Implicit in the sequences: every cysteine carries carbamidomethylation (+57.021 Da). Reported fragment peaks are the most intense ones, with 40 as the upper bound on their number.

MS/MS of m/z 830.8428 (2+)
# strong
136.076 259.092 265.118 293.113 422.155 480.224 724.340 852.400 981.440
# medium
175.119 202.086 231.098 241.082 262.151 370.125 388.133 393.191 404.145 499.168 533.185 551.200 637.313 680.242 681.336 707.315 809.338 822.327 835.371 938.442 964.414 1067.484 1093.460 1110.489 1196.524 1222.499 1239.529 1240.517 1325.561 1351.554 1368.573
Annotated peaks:
y1 +R	175.119
y2 +S	262.151
y3 +M	393.191
y4 +S	480.224
y5 +R[Deamidated]	637.313
y6 +S	724.340
y7 +Q	852.400
y8 +E	981.440
y9 +E	1110.489
y10 +E	1239.529
y11 +E	1368.573
b2 +YE	293.113
b3 +E	422.155
b4 +E	551.200
b5 +E	680.242
y6-NH3	707.315
y7-NH3	835.371
y8-NH3	964.414
y9-NH3	1093.460
y10-NH3	1222.499
y11-NH3	1351.554
b3-H2O	404.145
b4-H2O	533.185
a2	265.118
precursor-NH3(2+)	822.327
int(EE-CO)	231.098
int(EE-H2O)	241.082
int(EE)	259.092
int(EEE-H2O)	370.125
int(EEE)	388.133
immonium Y	136.076
Top candidate: YEEEEEQSR[Deamidated]SMSR (prob. 99%)
Precursor mass error: +1.7 ppm
Intensity explained: 87%
Observed mass: 1659.671 Da

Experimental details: Origin (species): Homo sapiens. Experimental condition: material: peripheral blood mononuclear cell nuclear extract; treatment: none (nuclear proteome); extract: nuclear extract, FASP digest; method: label-free, SAX fractionation; fraction: SAX pH 3. The digest was prepared with trypsin. Method used for fragmentation: HCD.